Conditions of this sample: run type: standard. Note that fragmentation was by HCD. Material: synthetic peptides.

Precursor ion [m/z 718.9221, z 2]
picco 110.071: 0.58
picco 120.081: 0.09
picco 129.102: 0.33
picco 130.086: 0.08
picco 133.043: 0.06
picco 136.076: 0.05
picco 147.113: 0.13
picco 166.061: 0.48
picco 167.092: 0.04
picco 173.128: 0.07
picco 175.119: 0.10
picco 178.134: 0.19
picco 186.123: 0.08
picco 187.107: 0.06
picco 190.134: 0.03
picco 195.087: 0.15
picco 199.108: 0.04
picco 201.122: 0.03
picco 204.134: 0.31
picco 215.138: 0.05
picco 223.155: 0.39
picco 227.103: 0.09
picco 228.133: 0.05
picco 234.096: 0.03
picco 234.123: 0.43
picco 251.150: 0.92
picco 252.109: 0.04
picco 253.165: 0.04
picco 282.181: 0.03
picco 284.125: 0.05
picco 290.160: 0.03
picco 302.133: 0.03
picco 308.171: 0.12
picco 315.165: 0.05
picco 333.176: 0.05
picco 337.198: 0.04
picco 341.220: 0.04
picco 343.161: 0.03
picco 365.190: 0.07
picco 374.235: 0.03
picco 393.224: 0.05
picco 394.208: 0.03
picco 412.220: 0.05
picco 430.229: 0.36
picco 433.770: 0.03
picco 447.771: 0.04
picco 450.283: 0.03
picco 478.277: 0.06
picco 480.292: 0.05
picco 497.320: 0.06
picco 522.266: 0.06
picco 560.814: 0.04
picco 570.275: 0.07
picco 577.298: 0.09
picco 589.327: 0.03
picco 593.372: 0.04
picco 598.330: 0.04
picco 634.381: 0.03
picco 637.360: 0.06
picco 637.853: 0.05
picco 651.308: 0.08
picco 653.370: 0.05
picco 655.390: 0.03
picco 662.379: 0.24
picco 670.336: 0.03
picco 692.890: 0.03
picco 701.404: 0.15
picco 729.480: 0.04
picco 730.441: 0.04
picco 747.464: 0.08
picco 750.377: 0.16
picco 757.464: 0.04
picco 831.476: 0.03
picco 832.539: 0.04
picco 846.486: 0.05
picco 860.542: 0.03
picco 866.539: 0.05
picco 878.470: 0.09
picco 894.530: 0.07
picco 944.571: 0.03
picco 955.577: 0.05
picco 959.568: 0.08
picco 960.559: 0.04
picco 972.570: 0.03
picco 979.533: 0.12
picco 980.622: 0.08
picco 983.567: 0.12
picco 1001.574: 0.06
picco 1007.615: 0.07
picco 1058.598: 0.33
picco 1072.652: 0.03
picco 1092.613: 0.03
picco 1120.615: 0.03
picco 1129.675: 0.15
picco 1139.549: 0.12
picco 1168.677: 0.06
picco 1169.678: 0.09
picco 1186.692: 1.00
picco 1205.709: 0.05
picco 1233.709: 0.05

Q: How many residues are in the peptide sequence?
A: The peptide has 13 residues.

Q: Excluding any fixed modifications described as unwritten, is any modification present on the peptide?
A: No modification to report.

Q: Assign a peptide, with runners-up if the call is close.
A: LHGGILRIFPEGK (secure)

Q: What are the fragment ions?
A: 110.071 Imm-H, 120.081 Imm-F, 129.102 y1-H2O, 130.086 y1-NH3, 147.113 y1, 167.092 int(HG-CO), 186.123 y2-H2O, 187.107 y2-NH3, 195.087 int(HG), 199.108 int(PE-CO), 204.134 y2, 223.155 a2, 227.103 int(PE), 228.133 int(GGI), 251.150 b2, 252.109 int(HGG), 284.125 int(PEG), 290.160 b3-H2O, 308.171 b3, 315.165 y3-H2O, 333.176 y3, 337.198 a4, 341.220 int(GGIL), 365.190 b4, 374.235 b7++, 412.220 y4-H2O, 430.229 y4, 450.283 a5, 478.277 b5, 480.292 y8++, 577.298 y5, 637.360 b12-NH3++, 653.370 y12-H2O++, 662.379 y12++, 730.441 b7-NH3, 747.464 b7, 846.486 y7, 860.542 b8, 959.568 y8, 1007.615 b9, 1072.652 y9, 1129.675 y10, 1168.677 y11-H2O, 1169.678 y11-NH3, 1186.692 y11, 1205.709 a11, 1233.709 b11